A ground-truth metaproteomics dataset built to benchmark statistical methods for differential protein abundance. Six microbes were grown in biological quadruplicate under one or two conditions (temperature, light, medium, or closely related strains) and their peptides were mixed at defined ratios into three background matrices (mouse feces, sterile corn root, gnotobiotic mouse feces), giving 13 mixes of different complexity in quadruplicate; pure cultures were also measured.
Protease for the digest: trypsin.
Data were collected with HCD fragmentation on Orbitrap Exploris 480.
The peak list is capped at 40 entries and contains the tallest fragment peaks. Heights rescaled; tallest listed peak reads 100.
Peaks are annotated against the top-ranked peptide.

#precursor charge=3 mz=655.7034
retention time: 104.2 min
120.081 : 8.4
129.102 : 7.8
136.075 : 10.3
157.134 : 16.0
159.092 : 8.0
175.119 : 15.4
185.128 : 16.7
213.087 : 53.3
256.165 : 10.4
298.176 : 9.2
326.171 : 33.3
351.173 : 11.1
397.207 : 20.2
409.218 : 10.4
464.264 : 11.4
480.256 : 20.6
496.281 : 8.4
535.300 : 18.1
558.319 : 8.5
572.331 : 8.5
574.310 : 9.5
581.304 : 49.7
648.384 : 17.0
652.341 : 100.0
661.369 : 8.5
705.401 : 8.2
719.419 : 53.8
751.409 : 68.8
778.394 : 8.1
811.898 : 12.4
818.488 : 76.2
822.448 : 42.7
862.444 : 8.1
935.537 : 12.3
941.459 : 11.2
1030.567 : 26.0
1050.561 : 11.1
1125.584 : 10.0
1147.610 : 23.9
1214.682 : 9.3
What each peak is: 136.075 imm(Y), 157.134 internal-IA-CO, 175.119 y1+, 185.128 internal-IA, 213.087 internal-PD, 256.165 internal-AIA, 326.171 internal-PDL, 351.173 b3+, 397.207 internal-PDLA, 409.218 y3+, 464.264 b4+, 480.256 y4+, 535.300 b5+, 572.331 b11++, 574.310 y11++, 581.304 y5+, 648.384 b6+, 652.341 y6+, 719.419 b7+, 751.409 y7+, 818.488 b8+, 822.448 y8+, 935.537 y9+, 1030.567 b10+, 1050.561 y10+, 1147.610 y11+, 1214.682 b12+
Ranking: {"VNHIAIAVPDLAVATAAYR": "99%"}
Chemical formula: C89H145N25O25 | Theoretical neutral mass: 1964.0843 Da | Mass error: +2.0 ppm | Explained intensity: 87% | Bonds covered: 15 of 18 | Measured neutral mass: 1964.088 Da